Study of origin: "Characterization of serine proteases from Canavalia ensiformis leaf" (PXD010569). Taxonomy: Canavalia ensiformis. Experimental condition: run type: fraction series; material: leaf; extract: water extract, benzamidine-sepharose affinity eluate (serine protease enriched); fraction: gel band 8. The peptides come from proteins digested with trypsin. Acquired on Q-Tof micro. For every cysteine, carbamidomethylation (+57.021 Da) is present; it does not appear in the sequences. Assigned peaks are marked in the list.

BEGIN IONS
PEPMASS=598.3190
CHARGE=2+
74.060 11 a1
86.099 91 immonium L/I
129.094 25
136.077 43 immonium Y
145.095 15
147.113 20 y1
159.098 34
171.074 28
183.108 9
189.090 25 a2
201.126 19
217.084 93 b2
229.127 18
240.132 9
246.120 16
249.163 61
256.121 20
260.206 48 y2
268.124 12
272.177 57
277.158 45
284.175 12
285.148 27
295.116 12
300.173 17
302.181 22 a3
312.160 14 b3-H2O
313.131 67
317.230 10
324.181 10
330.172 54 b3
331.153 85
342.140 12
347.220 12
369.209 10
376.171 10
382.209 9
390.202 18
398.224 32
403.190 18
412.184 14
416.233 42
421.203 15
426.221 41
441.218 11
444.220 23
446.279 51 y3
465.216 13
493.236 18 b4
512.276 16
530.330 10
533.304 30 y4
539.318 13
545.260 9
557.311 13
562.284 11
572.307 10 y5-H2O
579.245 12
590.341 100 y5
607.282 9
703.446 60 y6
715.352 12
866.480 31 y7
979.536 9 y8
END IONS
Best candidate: TDLYIGSWLK - secure
PTMs: none
Calculated monoisotopic mass: 1194.6285 Da
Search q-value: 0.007
Residues whose order the peaks leave open: T1-D2